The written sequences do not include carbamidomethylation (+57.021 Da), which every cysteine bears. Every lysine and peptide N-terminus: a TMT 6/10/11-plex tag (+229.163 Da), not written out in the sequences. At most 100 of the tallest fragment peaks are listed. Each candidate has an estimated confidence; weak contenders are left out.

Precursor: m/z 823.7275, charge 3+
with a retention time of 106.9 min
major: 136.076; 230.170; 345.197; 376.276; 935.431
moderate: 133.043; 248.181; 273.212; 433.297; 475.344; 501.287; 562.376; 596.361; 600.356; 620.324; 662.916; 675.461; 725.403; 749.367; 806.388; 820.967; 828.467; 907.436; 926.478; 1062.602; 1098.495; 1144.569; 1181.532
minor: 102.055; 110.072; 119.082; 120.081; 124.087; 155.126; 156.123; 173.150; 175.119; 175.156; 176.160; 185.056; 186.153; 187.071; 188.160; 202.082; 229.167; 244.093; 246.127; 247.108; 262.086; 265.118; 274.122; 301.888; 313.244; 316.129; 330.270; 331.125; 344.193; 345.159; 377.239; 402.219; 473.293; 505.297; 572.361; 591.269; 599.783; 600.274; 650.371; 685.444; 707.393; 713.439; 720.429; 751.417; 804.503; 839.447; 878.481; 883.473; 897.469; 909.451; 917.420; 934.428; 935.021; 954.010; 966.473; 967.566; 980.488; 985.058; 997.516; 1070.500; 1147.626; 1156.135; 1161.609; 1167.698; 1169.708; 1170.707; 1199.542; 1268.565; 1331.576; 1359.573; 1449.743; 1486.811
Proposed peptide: FQDEGEYTCLASNEYGK
Match confidence: 99%
Modified residues: only the fixed ones
Monoisotopic mass: 2468.1572 Da
Precursor error: +1.4 ppm
Share of listed intensity explained: 50%
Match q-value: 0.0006
Taxon: Mus musculus
Residues whose order the peaks leave open: none
Assigned peaks: 102.055 = imm E; 120.081 = imm F; 133.043 = imm C(cam); 136.076 = imm Y; 230.170 = tag ion; 331.125 = internal-SNE; 345.159 = internal-CLA; 376.276 = y_1; 377.239 = b_1; 433.297 = y_2; 505.297 = b_2; 596.361 = y_3; 620.324 = b_3; 707.393 = y_4-H2O; 725.403 = y_4; 749.367 = b_4; 806.388 = b_5; 839.447 = y_5; 907.436 = a_6; 909.451 = y_6-NH3; 917.420 = b_6-H2O; 926.478 = y_6; 935.431 = b_6; 980.488 = y_7-NH3; 997.516 = y_7; 1070.500 = a_7; 1098.495 = b_7; 1181.532 = b_8-H2O; 1199.542 = b_8; 1331.576 = a_9; 1359.573 = b_9

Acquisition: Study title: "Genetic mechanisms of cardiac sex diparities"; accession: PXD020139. The sample was taken from Mus musculus. The study examines sex differences in mouse heart proteomes across the genetically diverse Collaborative Cross founder strains, in four core genotypes mice separating hormonal from chromosomal effects, and in embryonic day 9.5 hearts. Adult hearts were quantified with TMT 10-plex sets mixing sexes and strains or genotypes; embryonic hearts were analysed label-free. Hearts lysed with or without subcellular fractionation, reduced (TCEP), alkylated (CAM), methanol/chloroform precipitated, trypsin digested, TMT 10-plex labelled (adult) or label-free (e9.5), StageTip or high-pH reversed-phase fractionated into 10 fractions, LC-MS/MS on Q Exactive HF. Recorded for this sample: material: heart; mixed conditions: sexes and strains or genotypes in one TMT set; fraction: 3. Digestion protease: trypsin. Precursors were fragmented using HCD; instrument: Q Exactive HF.